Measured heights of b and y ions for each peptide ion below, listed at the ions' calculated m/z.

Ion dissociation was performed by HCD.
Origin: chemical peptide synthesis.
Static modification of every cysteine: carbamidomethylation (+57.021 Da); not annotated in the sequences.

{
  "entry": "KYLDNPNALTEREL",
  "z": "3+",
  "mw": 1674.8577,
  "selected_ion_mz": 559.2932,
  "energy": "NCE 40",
  "peaks": [[132.102,6,"y1"],[292.166,4,"b2"],[324.172,1,"y5²⁺"],[405.250,10,"b3"],[417.246,17,"y3"],[458.730,2,"b8²⁺"],[520.277,14,"b4"],[546.288,23,"y4"],[634.320,25,"b5"],[647.336,100,"y5"],[731.372,1,"b6"],[760.420,27,"y6"],[831.457,20,"y7"],[845.415,7,"b7"],[916.452,7,"b8"],[945.500,8,"y8"]]
}

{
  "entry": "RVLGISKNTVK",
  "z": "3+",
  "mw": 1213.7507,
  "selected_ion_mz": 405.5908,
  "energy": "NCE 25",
  "peaks": [[147.113,40,"y1"],[213.645,2,"b4²⁺"],[246.181,5,"y2"],[256.177,8,"b2"],[295.187,7,"y5²⁺"],[313.703,3,"b6²⁺"],[338.703,35,"y6²⁺"],[347.229,4,"y3"],[369.261,10,"b3"],[377.750,2,"b7²⁺"],[395.245,4,"y7²⁺"],[423.756,5,"y8²⁺"],[426.282,100,"b4"],[434.772,9,"b8²⁺"],[461.272,23,"y4"],[480.298,1,"y9²⁺"],[485.296,26,"b9²⁺"],[529.832,1,"y10²⁺"],[534.830,15,"b10²⁺"],[539.366,47,"b5"],[589.367,14,"y5"],[626.398,17,"b6"],[676.399,44,"y6"],[754.493,5,"b7"],[846.504,2,"y8"],[868.536,2,"b8"]]
}

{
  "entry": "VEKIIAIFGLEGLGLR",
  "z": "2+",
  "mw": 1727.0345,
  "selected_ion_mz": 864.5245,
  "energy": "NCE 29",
  "peaks": [[175.119,9,"y1"],[229.118,9,"b2"],[345.224,7,"y3"],[357.213,22,"b3"],[470.297,55,"b4"],[515.330,16,"y5"],[583.381,23,"b5"],[644.373,11,"y6"],[654.419,27,"b6"],[750.469,22,"y14²⁺"],[757.457,8,"y7"],[767.503,18,"b7"],[814.478,57,"y8"],[814.990,5,"y15²⁺"],[914.571,10,"b8"],[961.547,80,"y9"],[1074.631,58,"y10"],[1145.668,100,"y11"],[1213.719,6,"b11"],[1258.752,99,"y12"],[1371.836,38,"y13"],[1499.931,4,"y14"]]
}

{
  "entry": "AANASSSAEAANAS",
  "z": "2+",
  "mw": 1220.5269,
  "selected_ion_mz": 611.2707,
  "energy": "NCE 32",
  "peaks": [[106.050,16,"y1"],[143.081,33,"b2"],[177.087,42,"y2"],[257.124,100,"b3"],[291.130,14,"y3"],[328.162,58,"b4"],[362.167,6,"y4"],[415.194,26,"b5"],[433.204,3,"y5"],[502.226,6,"b6"],[589.258,6,"b7"],[633.284,3,"y7"],[660.295,10,"b8"],[789.337,66,"b9"],[860.374,49,"b10"],[931.412,22,"b11"],[1045.454,6,"b12"]]
}